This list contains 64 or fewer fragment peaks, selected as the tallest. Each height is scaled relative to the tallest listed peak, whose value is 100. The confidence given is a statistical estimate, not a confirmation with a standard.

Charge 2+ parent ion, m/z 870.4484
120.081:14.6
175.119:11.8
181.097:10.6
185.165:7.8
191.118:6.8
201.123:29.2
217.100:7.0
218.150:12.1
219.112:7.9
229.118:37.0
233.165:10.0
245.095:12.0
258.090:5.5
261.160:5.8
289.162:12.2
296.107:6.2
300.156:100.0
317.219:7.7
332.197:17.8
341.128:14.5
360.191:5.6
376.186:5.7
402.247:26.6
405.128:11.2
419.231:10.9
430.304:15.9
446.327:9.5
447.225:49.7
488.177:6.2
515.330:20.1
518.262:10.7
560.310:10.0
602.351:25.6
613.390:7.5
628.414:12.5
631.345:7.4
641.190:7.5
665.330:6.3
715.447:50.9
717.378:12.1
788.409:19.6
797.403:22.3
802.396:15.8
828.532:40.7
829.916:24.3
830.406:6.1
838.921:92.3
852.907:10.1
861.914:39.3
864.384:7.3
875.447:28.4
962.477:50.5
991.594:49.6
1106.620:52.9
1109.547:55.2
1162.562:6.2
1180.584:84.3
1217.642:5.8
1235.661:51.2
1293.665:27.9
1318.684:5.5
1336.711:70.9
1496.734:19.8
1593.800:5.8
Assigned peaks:
m/z 218.150: y_2 +AK
m/z 317.219: y_3 +V
m/z 430.304: y_4 +L
m/z 602.351: y_6 +GD
m/z 717.378: y_7 +D
m/z 788.409: y_8 +A
m/z 875.447: y_9 +S
m/z 962.477: y_10 +S
m/z 1109.547: y_11 +F
m/z 1180.584: y_12 +A
m/z 1293.665: y_13 +I
m/z 229.118: b_2 +DL
m/z 300.156: b_3 +A
m/z 447.225: b_4 +F
m/z 560.310: b_5 +I
m/z 631.345: b_6 +A
m/z 201.123: a_2
m/z 419.231: a_4
m/z 191.118: int. AF-CO
m/z 219.112: int. AF
m/z 233.165: int. FI-CO
m/z 261.160: int. FI
m/z 332.197: int. LAF
m/z 120.081: imm F
Top hit: DLAFIAFSSADGDLVAK, probability 0.99
Chemical formula: C79H122N18O26
Monoisotopic mass: 1738.8778 Da
Error: +2.6 ppm
Intensity explained: 45%
Cleavages seen: 13 of 16
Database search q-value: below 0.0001
Source protein: Possible bifunctional enzyme long-chain acyl-CoA synthase and lipase (Rv1683, O33185)
Residues: 612-628
Order taken from the database: D1-L2, G12-D13, A16-K17
Likely co-fragmented peptide: M[+15.9949]PC[+57.0215]TEDYLSLILNR (2+, m/z 870.92): y_1 175.119, b_2 245.095, y_2 289.162, y_3 402.247, b_3 405.128, y_4 515.330, y_5 628.414, y_6 715.447, y_7 828.532, y_8 991.594, y_9 1106.620, y_10 1235.661, y_11 1336.711, y_12 1496.734, y_13 1593.800

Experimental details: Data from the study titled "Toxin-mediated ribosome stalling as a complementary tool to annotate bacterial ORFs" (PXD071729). The sample was sourced from Mycobacterium tuberculosis H37Rv. The protease here was trypsin. Run on Orbitrap Eclipse.